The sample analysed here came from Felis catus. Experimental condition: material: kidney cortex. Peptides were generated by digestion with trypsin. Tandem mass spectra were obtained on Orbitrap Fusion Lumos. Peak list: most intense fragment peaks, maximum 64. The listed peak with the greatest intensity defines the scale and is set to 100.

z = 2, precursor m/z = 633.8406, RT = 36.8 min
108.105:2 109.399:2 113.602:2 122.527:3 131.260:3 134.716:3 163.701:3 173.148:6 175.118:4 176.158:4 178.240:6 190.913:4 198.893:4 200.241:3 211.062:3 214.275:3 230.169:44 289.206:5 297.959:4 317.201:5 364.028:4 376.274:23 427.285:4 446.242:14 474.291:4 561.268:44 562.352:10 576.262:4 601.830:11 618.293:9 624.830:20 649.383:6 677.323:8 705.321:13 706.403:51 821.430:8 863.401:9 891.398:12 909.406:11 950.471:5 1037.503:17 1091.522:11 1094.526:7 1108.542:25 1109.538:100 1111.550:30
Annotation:
ion	m/z
whole tag	230.17
a1	289.21
b1	317.20
y1	376.27
b2	446.24
b3	561.27
y2	562.35
b4	618.29
precursor-H2O²⁺	624.83
y3	649.38
a5	677.32
b5	705.32
y4	706.40
y5	821.43
a6	863.40
b6	891.40
y6	950.47
Interpretation: [+229.1629]-SEDGSWK[+229.1629]
Certainty: 99%
Other candidates: none close
Molecular formula: C50[13C]8H89N11[15N]2O18
Calculated mass: 1265.6658 Da
Mass error: +0.7 ppm
Backbone bonds with an ion: 6 of 6
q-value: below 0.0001
Protein's organism: Felis catus
Measured neutral mass: 1265.667 Da
Order not fixed by the main ion series: none